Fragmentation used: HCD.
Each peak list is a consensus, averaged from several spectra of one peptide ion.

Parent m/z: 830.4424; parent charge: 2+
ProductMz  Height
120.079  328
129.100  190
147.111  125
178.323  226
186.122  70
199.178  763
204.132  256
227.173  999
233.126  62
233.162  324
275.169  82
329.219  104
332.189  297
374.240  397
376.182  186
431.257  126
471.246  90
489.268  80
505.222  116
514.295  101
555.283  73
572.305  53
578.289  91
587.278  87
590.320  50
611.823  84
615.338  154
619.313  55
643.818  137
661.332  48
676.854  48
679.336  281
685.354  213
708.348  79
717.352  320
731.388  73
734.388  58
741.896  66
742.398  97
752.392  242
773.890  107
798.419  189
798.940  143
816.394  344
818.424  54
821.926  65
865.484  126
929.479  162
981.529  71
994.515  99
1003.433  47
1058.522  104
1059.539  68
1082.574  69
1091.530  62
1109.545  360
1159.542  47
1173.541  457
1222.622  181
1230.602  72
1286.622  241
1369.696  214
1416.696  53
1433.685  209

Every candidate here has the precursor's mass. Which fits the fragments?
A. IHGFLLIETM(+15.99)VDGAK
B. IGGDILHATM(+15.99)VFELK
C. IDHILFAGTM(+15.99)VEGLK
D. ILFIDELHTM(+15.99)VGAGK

Candidate D, ILFIDELHTM(+15.99)VGAGK. Match counts for b and y ions: 5 for A, 3 for B, 2 for C and 22 for D.

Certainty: secure
Explained peaks: 147.111 is y1; 204.132 is y2; 275.169 is y3; 332.189 is y4; 431.257 is y5; 578.289 is y6; 679.336 is y7; 816.394 is y8; 929.479 is y9; 1058.522 is y10; 1173.541 is y11; 587.278 is y11^2+; 1286.622 is y12; 643.818 is y12^2+; 1433.685 is y13; 717.352 is y13^2+; 773.890 is y14^2+; 227.173 is b2; 374.240 is b3; 731.388 is b6; 981.529 is b8; 1082.574 is b9; 129.100 is y1-H2O; 186.122 is y2-H2O; 514.295 is y6-CH4SO; 615.338 is y7-CH4SO; 661.332 is y7-H2O; 752.392 is y8-CH4SO; 865.484 is y9-CH4SO; 994.515 is y10-CH4SO; 1109.545 is y11-CH4SO; 555.283 is y11-CH4SO^2+; 1222.622 is y12-CH4SO; 611.823 is y12-CH4SO^2+; 1369.696 is y13-CH4SO; 685.354 is y13-CH4SO^2+; 708.348 is y13-H2O^2+; 741.896 is y14-CH4SO^2+; 199.178 is a2; 821.926 is p-NH3^2+; 376.182 is int. FID; 471.246 is int. IDEL; 489.268 is int. LFID; 505.222 is int. FIDE; 120.079 is imm. F; 742.398 is y14-CH4SO^2+ M+1; 1059.539 is y10 M+1